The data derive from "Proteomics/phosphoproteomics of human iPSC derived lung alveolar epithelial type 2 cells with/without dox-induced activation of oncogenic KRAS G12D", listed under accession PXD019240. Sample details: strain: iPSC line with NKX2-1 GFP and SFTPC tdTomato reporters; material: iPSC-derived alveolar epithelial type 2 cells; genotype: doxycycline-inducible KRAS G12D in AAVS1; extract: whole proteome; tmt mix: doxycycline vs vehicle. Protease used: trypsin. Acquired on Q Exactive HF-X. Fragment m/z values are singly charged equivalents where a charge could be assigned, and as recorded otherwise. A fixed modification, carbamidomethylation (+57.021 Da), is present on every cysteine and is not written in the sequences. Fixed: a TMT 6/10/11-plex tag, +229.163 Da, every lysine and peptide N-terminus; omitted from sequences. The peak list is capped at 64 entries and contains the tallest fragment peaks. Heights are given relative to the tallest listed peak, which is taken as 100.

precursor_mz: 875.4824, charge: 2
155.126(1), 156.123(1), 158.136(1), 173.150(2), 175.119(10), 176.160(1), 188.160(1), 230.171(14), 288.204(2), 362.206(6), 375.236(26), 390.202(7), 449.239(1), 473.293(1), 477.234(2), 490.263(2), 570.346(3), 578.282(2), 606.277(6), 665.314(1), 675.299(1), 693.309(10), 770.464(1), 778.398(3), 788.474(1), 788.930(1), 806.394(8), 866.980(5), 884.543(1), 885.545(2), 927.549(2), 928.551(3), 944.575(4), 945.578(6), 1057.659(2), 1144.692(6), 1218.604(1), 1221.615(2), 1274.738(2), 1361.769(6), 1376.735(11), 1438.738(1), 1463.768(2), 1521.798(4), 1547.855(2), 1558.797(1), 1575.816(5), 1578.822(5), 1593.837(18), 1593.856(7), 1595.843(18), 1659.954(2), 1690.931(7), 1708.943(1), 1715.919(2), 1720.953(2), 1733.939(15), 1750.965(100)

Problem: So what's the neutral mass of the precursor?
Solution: Neutral mass: 1748.950 Da; formula: (m/z − 1.00728) × 2.

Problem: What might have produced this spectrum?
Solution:
- CSESIPKDSLR (prob. 99%)

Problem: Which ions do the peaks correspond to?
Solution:
175.12	y1
288.20	y2
375.24	y3
490.26	y4
944.58	y6
1057.66	y7
1144.69	y8
390.20	b1
477.23	b2
606.28	b3
693.31	b4
806.39	b5
927.55	y6-NH3
675.30	b4-H2O
362.21	a1
449.24	a2
578.28	a3
665.31	a4
778.40	a5
570.35	int PKD
770.46	int PKDSL
230.17	tag ion

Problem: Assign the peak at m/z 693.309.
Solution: mz=693.309; ion=b4; description=the first 4 residues (CSES), charge 1+

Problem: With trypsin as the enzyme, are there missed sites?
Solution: 1, located after K7.

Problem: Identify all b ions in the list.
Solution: b1, b2, b3, b4 and b5.

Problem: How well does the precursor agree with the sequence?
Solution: Calculation gives m/z 875.4821, hence an error of +0.3 ppm.